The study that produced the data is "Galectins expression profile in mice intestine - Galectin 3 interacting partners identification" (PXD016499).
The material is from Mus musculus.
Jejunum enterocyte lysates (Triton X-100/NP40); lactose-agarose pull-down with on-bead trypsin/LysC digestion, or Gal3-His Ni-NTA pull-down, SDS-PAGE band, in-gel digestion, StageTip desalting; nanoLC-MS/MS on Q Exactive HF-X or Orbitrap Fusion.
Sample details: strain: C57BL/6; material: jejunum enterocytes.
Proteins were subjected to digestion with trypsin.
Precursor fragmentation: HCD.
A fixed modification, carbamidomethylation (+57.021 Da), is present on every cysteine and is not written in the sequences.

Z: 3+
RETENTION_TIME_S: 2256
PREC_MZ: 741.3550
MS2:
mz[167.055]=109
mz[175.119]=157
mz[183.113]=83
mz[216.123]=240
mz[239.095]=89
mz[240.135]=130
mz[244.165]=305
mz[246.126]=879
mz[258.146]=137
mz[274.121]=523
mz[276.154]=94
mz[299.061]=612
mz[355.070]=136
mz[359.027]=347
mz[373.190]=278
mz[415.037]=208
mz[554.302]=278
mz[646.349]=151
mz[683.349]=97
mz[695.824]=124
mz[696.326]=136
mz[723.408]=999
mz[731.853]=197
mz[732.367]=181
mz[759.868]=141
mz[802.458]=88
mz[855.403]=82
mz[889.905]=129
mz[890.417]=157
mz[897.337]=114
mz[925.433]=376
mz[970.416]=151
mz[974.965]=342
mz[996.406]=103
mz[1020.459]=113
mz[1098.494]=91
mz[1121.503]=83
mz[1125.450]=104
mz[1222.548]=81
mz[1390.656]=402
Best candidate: CLVAMEKPATTGSDDVRDEK (confidence 99%)
Molecular formula: C90H152N26O35S2 | Precursor mass error: +3.5 ppm | Share of listed intensity explained: 44% | Protein's organism: Mus musculus | Observed mass: 2221.043 Da
Peak labels:
- 276.154: y2
- 646.349: y5
- 1020.459: y9
- 1121.503: y10
- 1222.548: y11
- 1390.656: y13
- 695.824: y13 2+
- 759.868: y14 2+
- 889.905: y16 2+
- 925.433: y17 2+
- 974.965: y18 2+
- 274.121: b2
- 373.190: b3
- 258.146: y2-H2O
- 246.126: a2
- 696.326: y13 2+ iso1